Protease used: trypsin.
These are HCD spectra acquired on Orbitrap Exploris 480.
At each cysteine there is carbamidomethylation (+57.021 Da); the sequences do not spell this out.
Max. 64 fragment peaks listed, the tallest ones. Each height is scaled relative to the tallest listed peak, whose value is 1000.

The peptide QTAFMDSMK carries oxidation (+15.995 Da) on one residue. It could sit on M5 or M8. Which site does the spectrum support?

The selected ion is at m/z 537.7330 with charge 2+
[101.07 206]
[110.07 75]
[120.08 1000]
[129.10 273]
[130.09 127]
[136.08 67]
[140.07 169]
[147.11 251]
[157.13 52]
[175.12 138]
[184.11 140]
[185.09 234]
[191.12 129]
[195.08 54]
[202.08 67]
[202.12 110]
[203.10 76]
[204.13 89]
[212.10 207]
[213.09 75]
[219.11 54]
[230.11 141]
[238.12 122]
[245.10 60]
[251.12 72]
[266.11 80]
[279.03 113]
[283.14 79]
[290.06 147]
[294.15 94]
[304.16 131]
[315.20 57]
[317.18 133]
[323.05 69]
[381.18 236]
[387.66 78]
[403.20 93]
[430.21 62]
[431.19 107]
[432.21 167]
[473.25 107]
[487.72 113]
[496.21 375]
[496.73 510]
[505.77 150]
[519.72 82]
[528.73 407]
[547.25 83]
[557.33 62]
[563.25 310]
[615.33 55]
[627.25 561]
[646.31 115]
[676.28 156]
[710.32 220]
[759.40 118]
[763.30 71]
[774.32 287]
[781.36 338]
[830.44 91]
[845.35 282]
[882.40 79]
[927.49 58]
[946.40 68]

There is a fit between y2 at 294.15, y3 at 381.18 and y4 at 496.21 and M8, and none between y2 at 294.15, y3 at 381.18 and y4 at 496.21 and M5. The site of modification is M8; the peptide is QTAFMDSM[Oxidation]K.

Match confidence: confident
Peak annotations: [(101.07, "a1"), (120.08, "imm(F)"), (129.10, "y1-18"), (130.09, "y1-17"), (147.11, "y1"), (191.12, "internal AF-28"), (202.12, "a2"), (212.10, "b2-18"), (213.09, "b2-17"), (219.11, "internal AF"), (230.11, "b2"), (283.14, "b3-18"), (294.15, "y2"), (317.18, "y3-64"), (381.18, "y3"), (387.66, "y6(2+)"), (430.21, "b4-18"), (431.19, "b4-17"), (432.21, "y4-64"), (496.21, "y4"), (528.73, "precursor-18(2+)"), (563.25, "y5-64"), (627.25, "y5"), (676.28, "b6-18"), (710.32, "y6-64"), (763.30, "b7-18"), (774.32, "y6"), (781.36, "y7-64"), (845.35, "y7"), (882.40, "y8-64"), (946.40, "y8")]